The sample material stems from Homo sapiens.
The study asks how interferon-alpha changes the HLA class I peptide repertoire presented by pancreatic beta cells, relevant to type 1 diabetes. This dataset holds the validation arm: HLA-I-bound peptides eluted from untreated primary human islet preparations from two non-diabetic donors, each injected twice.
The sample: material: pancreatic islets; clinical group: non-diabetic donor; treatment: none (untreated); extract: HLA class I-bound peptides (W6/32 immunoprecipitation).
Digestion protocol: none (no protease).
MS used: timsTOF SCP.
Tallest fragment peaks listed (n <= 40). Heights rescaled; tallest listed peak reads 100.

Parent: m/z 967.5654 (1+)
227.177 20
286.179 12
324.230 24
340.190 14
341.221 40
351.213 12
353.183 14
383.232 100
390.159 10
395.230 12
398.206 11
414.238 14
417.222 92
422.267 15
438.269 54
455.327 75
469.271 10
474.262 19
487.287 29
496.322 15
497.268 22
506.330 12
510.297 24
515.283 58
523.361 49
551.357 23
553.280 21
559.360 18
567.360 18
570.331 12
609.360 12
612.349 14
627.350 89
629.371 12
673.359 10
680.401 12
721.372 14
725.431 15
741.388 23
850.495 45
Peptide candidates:
1. LLNPLPMAV (99%)
Chemical formula: C45H78N10O11S; Theoretical neutral mass: 966.5572 Da; Matched intensity: 40%; Cleavages seen: 5 of 8; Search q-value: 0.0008; Precursor neutral mass: 966.558 Da
Fragment ions: 417.222 y4, 627.350 y6, 741.388 y7, 227.177 b2, 341.221 b3, 438.269 b4, 551.357 b5, 850.495 b8, 523.361 a5